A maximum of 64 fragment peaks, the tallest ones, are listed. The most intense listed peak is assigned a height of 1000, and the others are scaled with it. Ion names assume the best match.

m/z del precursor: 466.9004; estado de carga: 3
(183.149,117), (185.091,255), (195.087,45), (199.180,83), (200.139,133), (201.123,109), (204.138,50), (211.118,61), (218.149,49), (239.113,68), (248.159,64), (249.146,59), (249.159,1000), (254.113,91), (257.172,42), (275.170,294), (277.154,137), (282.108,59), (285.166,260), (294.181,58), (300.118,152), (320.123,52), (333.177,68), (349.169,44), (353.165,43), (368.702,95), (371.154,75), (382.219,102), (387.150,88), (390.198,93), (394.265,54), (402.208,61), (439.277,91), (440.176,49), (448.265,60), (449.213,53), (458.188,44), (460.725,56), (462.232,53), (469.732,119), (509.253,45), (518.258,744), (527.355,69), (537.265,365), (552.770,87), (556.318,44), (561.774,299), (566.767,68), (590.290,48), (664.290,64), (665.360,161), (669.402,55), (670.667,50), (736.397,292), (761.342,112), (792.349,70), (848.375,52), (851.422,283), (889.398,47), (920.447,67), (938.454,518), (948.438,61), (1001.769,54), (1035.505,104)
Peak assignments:
| m/z | ion |
|---|---|
| 249.159 | a2 |
| 518.258 | y10++ |
| 938.454 | y9 |
| 537.265 | y5 |
| 561.774 | y11++ |
| 275.170 | y3 |
| 736.397 | y7 |
| 851.422 | y8 |
| 185.091 | internal-SP |
| 665.360 | y6 |
| 300.118 | internal-PSD |
| 277.154 | b2 |
| 200.139 | y2-H2O |
| 469.732 | y9++ |
| 201.123 | y2-NH3 |
| 1035.505 | y10 |
| 368.702 | y7++ |
| 390.198 | y4 |
| 387.150 | internal-SPSD |
| 552.770 | y11-H2O++ |
| 371.154 | internal-PSDA |
| 920.447 | y9-H2O |
| 282.108 | internal-PSD-H2O |
| 460.725 | y9-H2O++ |
| 462.232 | internal-DAKF |
| 320.123 | internal-FDG |
| 218.149 | y2 |
| 509.253 | y10-H2O++ |
Assignment: YLSPSDAKFDGAK (firm)
PTMs: none
Formula: C63H95N15O21
Precursor error: -2.4 ppm
Cleavages seen: 10 of 12
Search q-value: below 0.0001
Precursor neutral mass: 1397.679 Da

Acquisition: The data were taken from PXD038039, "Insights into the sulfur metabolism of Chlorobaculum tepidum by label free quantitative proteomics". Derived from Chlorobaculum tepidum TLS. Recorded for this sample: material: whole cell lysate; time: 40 hours post incubation. Proteins were proteolysed with trypsin. Fragmentation: HCD.